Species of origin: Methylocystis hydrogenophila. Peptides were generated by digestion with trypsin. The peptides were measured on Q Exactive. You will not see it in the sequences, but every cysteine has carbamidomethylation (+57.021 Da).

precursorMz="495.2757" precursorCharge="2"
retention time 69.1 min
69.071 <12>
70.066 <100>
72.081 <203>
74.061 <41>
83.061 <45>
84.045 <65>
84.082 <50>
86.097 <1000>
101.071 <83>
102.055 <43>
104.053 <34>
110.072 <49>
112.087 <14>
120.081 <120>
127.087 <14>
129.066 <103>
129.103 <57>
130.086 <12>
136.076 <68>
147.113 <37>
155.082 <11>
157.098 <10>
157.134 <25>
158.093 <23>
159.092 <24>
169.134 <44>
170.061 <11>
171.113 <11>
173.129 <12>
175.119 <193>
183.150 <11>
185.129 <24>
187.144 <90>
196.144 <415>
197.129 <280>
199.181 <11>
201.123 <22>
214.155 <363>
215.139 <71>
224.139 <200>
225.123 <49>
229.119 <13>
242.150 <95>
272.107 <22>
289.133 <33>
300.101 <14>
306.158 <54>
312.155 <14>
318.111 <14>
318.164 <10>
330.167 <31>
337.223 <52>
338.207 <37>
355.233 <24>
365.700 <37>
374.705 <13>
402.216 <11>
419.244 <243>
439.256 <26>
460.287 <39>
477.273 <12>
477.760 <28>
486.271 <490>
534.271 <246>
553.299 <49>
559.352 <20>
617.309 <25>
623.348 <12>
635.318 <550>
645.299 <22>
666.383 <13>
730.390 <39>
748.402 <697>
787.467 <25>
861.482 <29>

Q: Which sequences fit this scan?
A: QILTDLMR
Posterior probability: 99%

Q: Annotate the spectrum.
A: y_1 +R = 175.12, y_2 +M = 306.16, y_3 +L = 419.24, y_4 +D = 534.27, y_5 +T = 635.32, y_5^2 = 318.16, y_6 +L = 748.40, y_6^2 = 374.71, y_7 +I = 861.48, b_2 +QI = 242.15, b_3 +L = 355.23, y_1-NH3 = 158.09, y_2-NH3 = 289.13, y_3-NH3 = 402.22, y_5-H2O = 617.31, y_6-H2O = 730.39, y_6-H2O^2 = 365.70, b_2-H2O = 224.14, b_2-NH3 = 225.12, b_3-H2O = 337.22, b_3-NH3 = 338.21, b_4-NH3 = 439.26, b_5-H2O = 553.30, b_6-H2O = 666.38, a_1 = 101.07, a_2 = 214.16, p-H2O^2 = 486.27, internal LT-CO = 187.14, internal LT-H2O = 197.13, internal DL-CO = 201.12, internal LT = 215.14, internal DL = 229.12, internal LTD-H2O = 312.16, internal LTD = 330.17, T immonium = 74.06, Q-NH3 immonium = 84.05, L/I immonium = 86.10, M immonium = 104.05, R-NH3 immonium = 112.09

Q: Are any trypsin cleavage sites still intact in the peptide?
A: It has none.